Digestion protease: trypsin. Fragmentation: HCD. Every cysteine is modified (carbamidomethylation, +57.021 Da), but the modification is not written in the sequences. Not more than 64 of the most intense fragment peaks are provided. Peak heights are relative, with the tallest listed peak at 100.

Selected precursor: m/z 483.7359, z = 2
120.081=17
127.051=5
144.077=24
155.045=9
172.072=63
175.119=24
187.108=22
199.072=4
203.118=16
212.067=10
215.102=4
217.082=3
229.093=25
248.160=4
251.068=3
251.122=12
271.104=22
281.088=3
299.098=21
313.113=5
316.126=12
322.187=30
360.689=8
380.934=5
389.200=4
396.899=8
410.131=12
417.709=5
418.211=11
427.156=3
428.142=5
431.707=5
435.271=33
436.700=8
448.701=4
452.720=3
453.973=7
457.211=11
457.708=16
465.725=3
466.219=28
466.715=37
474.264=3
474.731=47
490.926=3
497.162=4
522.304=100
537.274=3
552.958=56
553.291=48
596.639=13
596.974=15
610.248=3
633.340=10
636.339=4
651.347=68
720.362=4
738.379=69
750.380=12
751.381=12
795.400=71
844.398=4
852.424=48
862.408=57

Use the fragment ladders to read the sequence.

Precursor at m/z 483.7359 and 2+, hence neutral mass 965.457 Da.

y ions, from the C-terminus, starting at water plus a proton (19.018):
y1 175.119: +156.101 = R
y2 322.187: +147.068 = F
y3 435.271: +113.084 = L/I
y4 522.304: +87.033 = S
y5 651.347: +129.043 = E
y6 738.379: +87.032 = S
y7 795.400: +57.021 = G
y8 852.424: +57.024 = G
Last y -> MH+ (whole peptide): 114.04 = N

We read the b series from the N-terminus, starting from a proton (1.007):
b2 172.072: +171.065 = possibly G + N (order not shown)
b3 229.093: +57.021 = G
b4 316.126: +87.033 = S

The peptide in the match is NGGSESLFR, at 965.457 Da by calculation. These steps cannot tell L from I.

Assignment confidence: confident, 99%
Assignments: 120.08: immonium F, 144.08: a2, 155.05: b2-NH3, 172.07: b2, 175.12: y1, 199.07: internal SE-H2O, 212.07: b3-NH3, 217.08: internal SE, 229.09: b3, 299.10: b4-NH3, 316.13: b4, 322.19: y2, 360.69: y6-H2O²⁺, 389.20: y7-H2O²⁺, 417.71: y8-H2O²⁺, 427.16: b5-H2O, 428.14: b5-NH3, 435.27: y3, 474.73: precursor-H2O²⁺, 522.30: y4, 633.34: y5-H2O, 651.35: y5, 720.36: y6-H2O, 738.38: y6, 795.40: y7, 852.42: y8